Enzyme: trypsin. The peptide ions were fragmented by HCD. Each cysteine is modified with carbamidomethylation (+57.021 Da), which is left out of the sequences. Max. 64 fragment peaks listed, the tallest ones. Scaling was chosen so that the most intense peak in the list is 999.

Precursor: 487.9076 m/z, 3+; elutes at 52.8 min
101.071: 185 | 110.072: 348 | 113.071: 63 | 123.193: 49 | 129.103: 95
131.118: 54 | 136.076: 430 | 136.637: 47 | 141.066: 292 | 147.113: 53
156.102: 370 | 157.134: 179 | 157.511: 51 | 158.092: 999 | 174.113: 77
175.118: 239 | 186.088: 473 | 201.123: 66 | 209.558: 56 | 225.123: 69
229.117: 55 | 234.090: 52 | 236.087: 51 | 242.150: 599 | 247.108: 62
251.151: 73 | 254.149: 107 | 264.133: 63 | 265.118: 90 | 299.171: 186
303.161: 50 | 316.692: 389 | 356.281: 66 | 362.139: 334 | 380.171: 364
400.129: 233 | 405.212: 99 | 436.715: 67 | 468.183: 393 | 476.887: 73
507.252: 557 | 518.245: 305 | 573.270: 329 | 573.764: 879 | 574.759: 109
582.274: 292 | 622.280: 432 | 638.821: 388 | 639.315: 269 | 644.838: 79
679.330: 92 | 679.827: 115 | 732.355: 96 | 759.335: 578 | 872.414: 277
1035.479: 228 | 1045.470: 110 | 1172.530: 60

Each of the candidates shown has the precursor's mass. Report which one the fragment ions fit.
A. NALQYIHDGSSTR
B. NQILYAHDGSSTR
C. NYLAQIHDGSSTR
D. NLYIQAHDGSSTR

Which one? A, NALQYIHDGSSTR. Matched ions (b and y): 13 for A, 5 for B, 7 for C and 5 for D.

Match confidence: very strong
Annotated peaks: y1 175.118, y5 507.252, y6 622.280, y7 759.335, y7++ 380.171, y8 872.414, y8++ 436.715, y9 1035.479, y9++ 518.245, y10++ 582.274, y11++ 638.821, b2 186.088, b3 299.171, y10-NH3++ 573.764, b5-NH3 573.270, a2 158.092, int(LQ) 242.150, int(IH) 251.151, int(LQY) 405.212, Q immonium 101.071, H immonium 110.072, Y immonium 136.076